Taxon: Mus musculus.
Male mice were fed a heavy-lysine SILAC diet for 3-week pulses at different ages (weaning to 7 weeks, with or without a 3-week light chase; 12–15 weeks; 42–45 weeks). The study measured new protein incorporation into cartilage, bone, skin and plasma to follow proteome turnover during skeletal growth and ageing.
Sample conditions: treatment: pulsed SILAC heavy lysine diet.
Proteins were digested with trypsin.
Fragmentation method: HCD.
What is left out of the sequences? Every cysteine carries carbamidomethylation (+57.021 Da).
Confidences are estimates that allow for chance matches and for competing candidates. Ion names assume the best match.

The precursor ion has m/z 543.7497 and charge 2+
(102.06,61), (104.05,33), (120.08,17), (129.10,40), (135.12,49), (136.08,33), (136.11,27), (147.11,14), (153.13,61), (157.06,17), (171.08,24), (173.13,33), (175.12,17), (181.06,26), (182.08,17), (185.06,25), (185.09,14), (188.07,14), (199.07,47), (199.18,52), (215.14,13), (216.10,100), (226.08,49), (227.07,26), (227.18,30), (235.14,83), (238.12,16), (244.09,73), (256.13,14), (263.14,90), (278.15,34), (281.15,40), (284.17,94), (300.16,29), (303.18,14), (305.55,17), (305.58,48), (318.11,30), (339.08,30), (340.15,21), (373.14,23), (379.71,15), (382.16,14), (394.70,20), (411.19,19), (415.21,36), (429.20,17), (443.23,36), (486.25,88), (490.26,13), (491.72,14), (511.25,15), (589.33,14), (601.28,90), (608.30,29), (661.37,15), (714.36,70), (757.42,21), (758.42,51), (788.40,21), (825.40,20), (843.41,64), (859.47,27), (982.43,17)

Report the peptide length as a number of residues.
Residue count: 9.

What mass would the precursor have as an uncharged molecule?
1085.485 Da. Working: subtract the proton mass 1.00728 from the m/z, then multiply by 2.

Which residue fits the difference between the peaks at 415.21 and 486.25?
Gap 71.04: alanine (A), residue mass 71.04.

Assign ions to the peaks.
153.13: y1
284.17: y2
415.21: y3
486.25: y4
601.28: y5
714.36: y6
843.41: y7
244.09: b2
373.14: b3
135.12: y1-H2O
136.11: y1-NH3
825.40: y7-H2O
226.08: b2-H2O
227.07: b2-NH3
216.10: a2
300.16: internal-LDA
318.11: internal-DAM
429.20: internal-ELDA
102.06: E immonium
104.05: M immonium

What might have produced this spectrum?
#1 NEELDAMMK[Label:13C(6)]	confident

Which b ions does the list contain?
b2 and b3.